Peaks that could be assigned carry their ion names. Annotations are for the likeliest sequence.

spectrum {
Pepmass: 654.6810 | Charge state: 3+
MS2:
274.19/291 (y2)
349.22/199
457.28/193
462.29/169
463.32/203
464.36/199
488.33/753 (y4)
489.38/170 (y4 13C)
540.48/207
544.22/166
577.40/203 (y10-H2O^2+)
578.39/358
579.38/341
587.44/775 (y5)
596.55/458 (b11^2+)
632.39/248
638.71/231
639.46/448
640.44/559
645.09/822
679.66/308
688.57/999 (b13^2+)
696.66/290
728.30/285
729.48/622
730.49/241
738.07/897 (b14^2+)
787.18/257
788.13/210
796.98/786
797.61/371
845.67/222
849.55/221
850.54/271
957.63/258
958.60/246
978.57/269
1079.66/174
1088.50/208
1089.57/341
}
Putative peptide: TGISDVFAK[Carbamyl]NDLAVVDVR, 25% / [Carbamyl]-TGISDVFAKNDLAVVDVR, 10%
Precursor neutral mass: 1961.021 Da

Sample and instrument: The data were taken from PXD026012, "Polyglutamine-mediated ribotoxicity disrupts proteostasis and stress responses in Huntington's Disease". Species in the dataset: Homo sapiens and Mus musculus. Conditions of this sample: method: CID, ion trap MS/MS peak list (MaxQuant). The proteins underwent trypsin digestion. Expect fragment mass errors of up to 0.5 m/z.